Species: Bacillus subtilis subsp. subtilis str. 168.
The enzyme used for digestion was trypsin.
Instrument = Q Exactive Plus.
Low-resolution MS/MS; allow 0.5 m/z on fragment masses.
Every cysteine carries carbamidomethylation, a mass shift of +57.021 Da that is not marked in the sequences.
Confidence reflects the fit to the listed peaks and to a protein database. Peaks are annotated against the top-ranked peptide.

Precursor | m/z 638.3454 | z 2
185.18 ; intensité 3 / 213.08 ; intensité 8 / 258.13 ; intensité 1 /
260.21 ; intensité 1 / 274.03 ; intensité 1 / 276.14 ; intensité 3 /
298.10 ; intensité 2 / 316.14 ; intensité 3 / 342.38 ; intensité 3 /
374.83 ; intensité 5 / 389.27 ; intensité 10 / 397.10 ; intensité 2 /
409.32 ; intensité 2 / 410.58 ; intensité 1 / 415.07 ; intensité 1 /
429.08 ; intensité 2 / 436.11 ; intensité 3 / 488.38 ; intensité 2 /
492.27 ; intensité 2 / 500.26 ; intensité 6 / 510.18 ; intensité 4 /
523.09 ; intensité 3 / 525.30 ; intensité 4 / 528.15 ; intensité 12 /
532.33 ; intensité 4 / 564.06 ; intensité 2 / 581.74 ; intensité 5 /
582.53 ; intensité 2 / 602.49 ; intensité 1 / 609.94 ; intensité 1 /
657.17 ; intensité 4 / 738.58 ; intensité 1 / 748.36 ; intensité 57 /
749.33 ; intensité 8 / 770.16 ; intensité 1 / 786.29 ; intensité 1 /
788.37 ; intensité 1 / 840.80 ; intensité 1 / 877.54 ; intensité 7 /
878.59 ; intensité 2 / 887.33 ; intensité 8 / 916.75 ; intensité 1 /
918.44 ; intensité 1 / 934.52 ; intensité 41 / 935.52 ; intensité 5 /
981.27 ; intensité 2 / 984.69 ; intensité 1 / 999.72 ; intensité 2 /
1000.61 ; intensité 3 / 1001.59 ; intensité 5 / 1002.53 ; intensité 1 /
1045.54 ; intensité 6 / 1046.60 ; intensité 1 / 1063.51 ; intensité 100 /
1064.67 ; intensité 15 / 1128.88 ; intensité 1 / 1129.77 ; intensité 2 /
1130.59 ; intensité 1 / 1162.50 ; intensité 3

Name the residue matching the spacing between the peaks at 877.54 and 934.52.
The gap is 56.98, which matches glycine (G), residue mass 57.02.

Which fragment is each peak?
m/z 276.14: y2
m/z 389.27: y3
m/z 488.38: y4
m/z 748.36: y6
m/z 374.83: y6++
m/z 877.54: y7
m/z 934.52: y8
m/z 1063.51: y9
m/z 532.33: y9++
m/z 1162.50: y10
m/z 581.74: y10++
m/z 213.08: b2
m/z 342.38: b3
m/z 528.15: b5
m/z 887.33: b8
m/z 1000.61: b9
m/z 1129.77: b10
m/z 1045.54: y9-H2O
m/z 510.18: b5-H2O
m/z 185.18: a2
m/z 500.26: a5
m/z 749.33: y6 iso1
m/z 878.59: y7 iso1
m/z 935.52: y8 iso1
m/z 1046.60: y9-H2O iso1
m/z 1064.67: y9 iso1
m/z 1130.59: b10 iso1

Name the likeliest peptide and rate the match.
IVEGEPYVLEK
Conf.: 99%